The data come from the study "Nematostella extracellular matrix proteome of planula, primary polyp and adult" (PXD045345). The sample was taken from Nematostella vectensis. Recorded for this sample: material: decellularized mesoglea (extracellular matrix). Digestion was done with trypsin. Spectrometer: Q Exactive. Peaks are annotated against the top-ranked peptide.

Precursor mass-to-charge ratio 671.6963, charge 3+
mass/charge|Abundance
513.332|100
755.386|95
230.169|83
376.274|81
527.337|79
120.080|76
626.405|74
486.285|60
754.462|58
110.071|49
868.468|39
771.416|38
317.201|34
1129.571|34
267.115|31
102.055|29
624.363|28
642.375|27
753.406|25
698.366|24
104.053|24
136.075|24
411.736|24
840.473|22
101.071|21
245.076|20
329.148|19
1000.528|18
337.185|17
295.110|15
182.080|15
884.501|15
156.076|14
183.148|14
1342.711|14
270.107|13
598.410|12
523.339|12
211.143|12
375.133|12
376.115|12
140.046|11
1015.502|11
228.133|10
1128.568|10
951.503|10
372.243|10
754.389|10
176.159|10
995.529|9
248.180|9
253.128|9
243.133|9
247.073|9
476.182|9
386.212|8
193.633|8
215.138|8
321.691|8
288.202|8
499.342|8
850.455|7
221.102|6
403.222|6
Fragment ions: {"376.274": "y1 +K[+229.1629]", "513.332": "y2 +H", "642.375": "y3 +E", "321.691": "y3++", "771.416": "y4 +E", "386.212": "y4++", "884.501": "y5 +L", "1128.568": "y7 +DE", "317.201": "b1 +[+229.1629]-S", "527.337": "b3 +PL", "626.405": "b4 +V", "754.462": "b5 +Q", "1000.528": "b7 +MD", "1129.571": "b8 +E", "624.363": "y3-H2O", "753.406": "y4-H2O", "754.389": "y4-NH3", "995.529": "y6-H2O", "868.468": "b6-NH3", "499.342": "a3", "598.410": "a4", "183.148": "internal PL-CO", "211.143": "internal PL", "215.138": "internal EL-CO", "228.133": "internal VQ", "243.133": "internal EL", "245.076": "internal DE", "247.073": "internal MD", "375.133": "internal QMD", "376.115": "internal MDE", "101.071": "Q immonium", "102.055": "E immonium", "104.053": "M immonium", "110.071": "H immonium", "230.169": "intact tag"}
ID: [+229.1629]-SPLVQMDELEEHK[+229.1629] (99%)
Mods: a TMT 6/10/11-plex tag on the N-terminus and a TMT 6/10/11-plex tag on K13 | Elemental formula: C82[13C]8H147N19[15N]2O28S | Mass error: +0.8 ppm | Matched intensity: 64% | Cleavages seen: 11 of 12 | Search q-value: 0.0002 | Protein match: CBS domain-containing protein (NEMVEDRAFT_v1g163878, A7RXK5) | Species: Nematostella vectensis | Precursor neutral mass: 2012.067 Da | Order taken from the database: P2-L3